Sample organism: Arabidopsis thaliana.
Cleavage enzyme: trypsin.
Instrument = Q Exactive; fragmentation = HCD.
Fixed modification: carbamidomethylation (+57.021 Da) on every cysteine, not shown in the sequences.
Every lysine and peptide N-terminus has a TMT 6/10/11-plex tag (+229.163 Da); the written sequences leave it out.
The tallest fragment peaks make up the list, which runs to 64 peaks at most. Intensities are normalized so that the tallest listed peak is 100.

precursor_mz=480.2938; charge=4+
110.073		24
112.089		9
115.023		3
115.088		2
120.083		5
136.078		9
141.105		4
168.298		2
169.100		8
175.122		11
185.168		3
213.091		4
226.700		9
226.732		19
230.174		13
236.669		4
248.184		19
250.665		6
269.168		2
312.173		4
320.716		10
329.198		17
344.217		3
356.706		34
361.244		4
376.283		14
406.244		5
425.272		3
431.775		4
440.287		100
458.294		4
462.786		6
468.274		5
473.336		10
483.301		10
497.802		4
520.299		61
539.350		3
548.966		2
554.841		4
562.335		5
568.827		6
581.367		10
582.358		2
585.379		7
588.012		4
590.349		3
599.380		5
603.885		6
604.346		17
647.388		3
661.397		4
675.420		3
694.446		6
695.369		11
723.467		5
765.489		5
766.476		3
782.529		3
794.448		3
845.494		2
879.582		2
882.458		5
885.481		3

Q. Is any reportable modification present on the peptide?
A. Negative.

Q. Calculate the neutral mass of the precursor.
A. Computed: 1917.146 Da. Method: (m/z − 1.00728) × 4.

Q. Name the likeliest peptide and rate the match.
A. NRPDVLDPALLRPGR (prob. 99%)

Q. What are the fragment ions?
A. 112.089 R-NH3 immonium, 141.105 internal PA-CO, 169.100 internal PA, 175.122 y1, 213.091 internal PD, 230.174 whole tag, 250.665 b2(2+), 312.173 y3-NH3, 329.198 y3, 344.217 b1, 356.706 b4(2+), 406.244 b5(2+), 431.775 y8-NH3(2+), 440.287 y8(2+), 462.786 b6(2+), 468.274 y4-NH3, 483.301 b2-NH3, 497.802 y9(2+), 520.299 b7(2+), 568.827 b8(2+), 581.367 y5-NH3, 603.885 y11(2+), 604.346 b9(2+), 661.397 y12(2+), 694.446 y6-NH3, 695.369 b4-NH3, 765.489 y7-NH3, 794.448 b5-NH3, 879.582 y8

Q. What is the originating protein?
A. 26S proteasome regulatory subunit 10B homolog A (RPT4A, Q9SEI3), residues 286 to 300 (not unique: other genes encoding it, 3).